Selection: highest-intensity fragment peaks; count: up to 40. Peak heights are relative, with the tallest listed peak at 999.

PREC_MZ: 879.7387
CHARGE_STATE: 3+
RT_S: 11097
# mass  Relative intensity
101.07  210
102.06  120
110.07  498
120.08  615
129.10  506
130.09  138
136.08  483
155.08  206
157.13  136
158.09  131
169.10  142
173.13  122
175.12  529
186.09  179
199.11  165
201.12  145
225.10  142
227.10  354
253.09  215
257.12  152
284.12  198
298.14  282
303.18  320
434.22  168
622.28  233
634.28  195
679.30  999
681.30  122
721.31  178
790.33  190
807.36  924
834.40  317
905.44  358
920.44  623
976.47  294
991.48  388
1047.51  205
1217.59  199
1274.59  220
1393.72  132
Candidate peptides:
- KGDDFASLAAANSDGPEALQGGMMGAR - 0.99
Modifications: none
Precursor mass error: -0.6 ppm
Matched intensity: 80%
Protein: Chaperone SurA (surA, Q7WG19)
Protein positions: 260-286
Residues the ladder does not order: K1-A6, N12-D14, P16-E17, G22-M23, G25-A26
Matched peaks: 101.07 [Imm-Q], 102.06 [Imm-E], 120.08 [Imm-F], 155.08 [GP internal], 158.09 [y1-NH3], 169.10 [b2-NH3], 173.13 [SL-CO internal], 175.12 [y1], 186.09 [AN internal], 199.11 [PE-CO internal], 201.12 [SL internal], 227.10 [PE internal], 257.12 [AAN internal], 284.12 [b3-NH3], 298.14 [PEA internal], 303.18 [y3], 434.22 [y4], 622.28 [y6], 634.28 [b6], 679.30 [y7], 721.31 [b7], 790.33 [y8-NH3], 807.36 [y8], 834.40 [b8], 905.44 [b9], 920.44 [y9], 976.47 [b10], 991.48 [y10], 1047.51 [b11], 1217.59 [y12], 1274.59 [y13]

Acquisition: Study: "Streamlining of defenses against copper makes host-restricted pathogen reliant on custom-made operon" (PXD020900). Sample from Bordetella bronchiseptica. Conditions of this sample: material: cells; medium: Stainer-Scholte medium. The protease here was trypsin. Measurements were performed with Q Exactive as the instrument.